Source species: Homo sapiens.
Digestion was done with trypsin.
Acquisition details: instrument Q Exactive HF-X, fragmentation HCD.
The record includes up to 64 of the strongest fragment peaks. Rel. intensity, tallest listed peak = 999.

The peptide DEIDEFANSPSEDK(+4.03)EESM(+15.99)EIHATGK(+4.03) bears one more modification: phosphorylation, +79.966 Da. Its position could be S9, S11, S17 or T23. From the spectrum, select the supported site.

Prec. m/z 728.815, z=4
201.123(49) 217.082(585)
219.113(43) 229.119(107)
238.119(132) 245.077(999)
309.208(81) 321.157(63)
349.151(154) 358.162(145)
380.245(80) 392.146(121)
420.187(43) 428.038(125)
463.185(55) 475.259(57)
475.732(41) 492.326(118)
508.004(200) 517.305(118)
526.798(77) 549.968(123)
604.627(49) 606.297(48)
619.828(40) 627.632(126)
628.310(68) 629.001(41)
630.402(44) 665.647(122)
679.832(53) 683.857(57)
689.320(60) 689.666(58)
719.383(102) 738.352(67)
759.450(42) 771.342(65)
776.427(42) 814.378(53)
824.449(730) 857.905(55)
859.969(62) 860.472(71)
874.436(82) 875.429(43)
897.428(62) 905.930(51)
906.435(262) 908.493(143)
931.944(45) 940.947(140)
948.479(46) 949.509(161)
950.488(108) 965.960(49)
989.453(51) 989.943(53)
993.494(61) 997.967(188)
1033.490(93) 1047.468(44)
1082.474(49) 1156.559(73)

site: S9 | peptide: DEIDEFANS(+79.97)PSEDK(+4.03)EESM(+15.99)EIHATGK(+4.03). The modification must be on S9, not on S11, to fit y16+++ at 604.627, y15++ at 857.905 and y16++ at 906.435. Putting the modification on S9 matches y15++ at 857.905, y16++ at 906.435 and y9+ at 993.494; putting it on S17 does not. It is S9, and not T23, that fits y3+ at 309.208, y5+ at 517.305 and y16++ at 906.435.

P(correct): 98%
Fragment ions: 201.123 [int(ID-CO)]; 217.082 [a2+]; 219.113 [int(FA)]; 229.119 [int(ID)]; 245.077 [b2+]; 309.208 [y3+]; 358.162 [b3+]; 380.245 [y4+]; 392.146 [int(DEF)]; 463.185 [int(DEFA)]; 517.305 [y5+]; 604.627 [y16+++]; 857.905 [y15++]; 874.436 [y16-CH4SO++]; 897.428 [y16-H2O++]; 906.435 [y16++]; 940.947 [y17-H3PO4++]; 989.943 [y17++]; 993.494 [y9+]; 997.967 [y18-H3PO4++]; 1033.490 [y19-H3PO4++]; 1082.474 [y19++]